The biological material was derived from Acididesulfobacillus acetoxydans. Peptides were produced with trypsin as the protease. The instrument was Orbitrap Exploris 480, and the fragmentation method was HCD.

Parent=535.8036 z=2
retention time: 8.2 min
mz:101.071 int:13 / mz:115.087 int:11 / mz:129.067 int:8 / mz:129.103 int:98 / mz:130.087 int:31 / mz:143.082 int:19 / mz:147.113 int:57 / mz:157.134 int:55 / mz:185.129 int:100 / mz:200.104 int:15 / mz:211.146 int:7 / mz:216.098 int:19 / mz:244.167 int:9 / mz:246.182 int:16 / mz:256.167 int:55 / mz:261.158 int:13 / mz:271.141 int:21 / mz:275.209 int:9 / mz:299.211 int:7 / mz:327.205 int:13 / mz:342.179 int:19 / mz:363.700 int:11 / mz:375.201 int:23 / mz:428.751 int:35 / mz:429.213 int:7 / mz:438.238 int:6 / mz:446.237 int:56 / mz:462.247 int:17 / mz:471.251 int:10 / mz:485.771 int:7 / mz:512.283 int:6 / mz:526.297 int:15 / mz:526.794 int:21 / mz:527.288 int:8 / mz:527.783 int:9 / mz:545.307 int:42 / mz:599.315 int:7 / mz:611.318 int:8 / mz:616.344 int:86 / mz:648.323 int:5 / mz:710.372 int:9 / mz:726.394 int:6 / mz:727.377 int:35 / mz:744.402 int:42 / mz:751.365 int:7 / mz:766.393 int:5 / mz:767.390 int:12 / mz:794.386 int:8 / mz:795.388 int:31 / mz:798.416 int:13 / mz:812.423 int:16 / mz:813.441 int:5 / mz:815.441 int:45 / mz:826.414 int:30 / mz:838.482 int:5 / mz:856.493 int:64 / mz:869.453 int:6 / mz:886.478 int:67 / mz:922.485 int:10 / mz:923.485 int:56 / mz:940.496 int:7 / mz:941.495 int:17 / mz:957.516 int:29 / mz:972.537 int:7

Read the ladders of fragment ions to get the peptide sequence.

The uncharged mass of the precursor at m/z 535.8036 (2+) is 1069.593 Da.

y ladder, starting at 19.018 for water plus a proton, read from the C-terminus:
y1 147.113: +128.095 = K
y2 261.158: +114.045 = N
y3 375.201: +114.043 = N
y4 446.237: +71.036 = A
y5 545.307: +99.070 = V
y6 616.344: +71.037 = A
y7 744.402: +128.058 = Q
y8 815.441: +71.039 = A
y9 886.478: +71.037 = A
y10 957.516: +71.038 = A
The gap from the last y ion to the whole peptide (MH+) is 113.08, which corresponds to L/I

Start at 1.007 (a proton) and follow the b series from the N-terminus:
b2 185.129: +184.122 = possibly A + L/I
b3 256.167: +71.038 = A
b4 327.205: +71.038 = A
b6 526.297: +199.092 = possibly A + Q

The spectrum matches LAAAQAVANNK, whose calculated mass is 1069.588 Da. Caveat: nothing in these steps tells L from I.

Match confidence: high, 99%
Annotated peaks: 101.071 Imm-Q; 115.087 int(AA-CO); 129.103 y_1-H2O; 130.087 y_1-NH3; 143.082 int(AA); 147.113 y_1; 157.134 a_2; 185.129 b_2; 200.104 int(AQ); 256.167 b_3; 261.158 y_2; 271.141 int(AAQ); 299.211 a_4; 327.205 b_4; 342.179 int(AAAQ); 375.201 y_3; 429.213 y_4-NH3; 438.238 b_5-NH3; 446.237 y_4; 526.297 b_6; 526.794 prec-H2O 2+; 527.288 prec-NH3 2+; 545.307 y_5; 599.315 y_6-NH3; 616.344 y_6; 727.377 y_7-NH3; 744.402 y_7; 798.416 y_8-NH3; 815.441 y_8; 869.453 y_9-NH3; 886.478 y_9; 940.496 y_10-NH3; 957.516 y_10